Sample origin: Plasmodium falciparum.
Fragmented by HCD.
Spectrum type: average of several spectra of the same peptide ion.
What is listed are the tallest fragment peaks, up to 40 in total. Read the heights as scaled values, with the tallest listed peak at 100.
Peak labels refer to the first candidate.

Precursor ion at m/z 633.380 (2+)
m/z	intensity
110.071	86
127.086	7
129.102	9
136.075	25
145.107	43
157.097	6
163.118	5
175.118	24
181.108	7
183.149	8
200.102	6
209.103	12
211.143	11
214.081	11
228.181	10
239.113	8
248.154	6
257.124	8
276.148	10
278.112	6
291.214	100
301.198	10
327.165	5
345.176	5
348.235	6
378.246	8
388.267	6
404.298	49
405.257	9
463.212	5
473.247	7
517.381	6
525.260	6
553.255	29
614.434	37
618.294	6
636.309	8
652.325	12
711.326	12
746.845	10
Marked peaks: 291.21 y1 | 404.30 y2 | 517.38 y3 | 614.43 y4 | 276.15 b1 | 553.26 b3 | 652.33 b4 | 248.15 a1 | 525.26 a3 | 183.15 internal PL-CO | 211.14 internal PL | 278.11 internal YN | 136.08 imm Y | 145.11 intact tag
Interpretation: [iTRAQ4plex]-MYNVPLIK[iTRAQ4plex], almost certain, 99%
Elemental formula: C54[13C]6H100N12[15N]2O13S; Intensity explained: 54%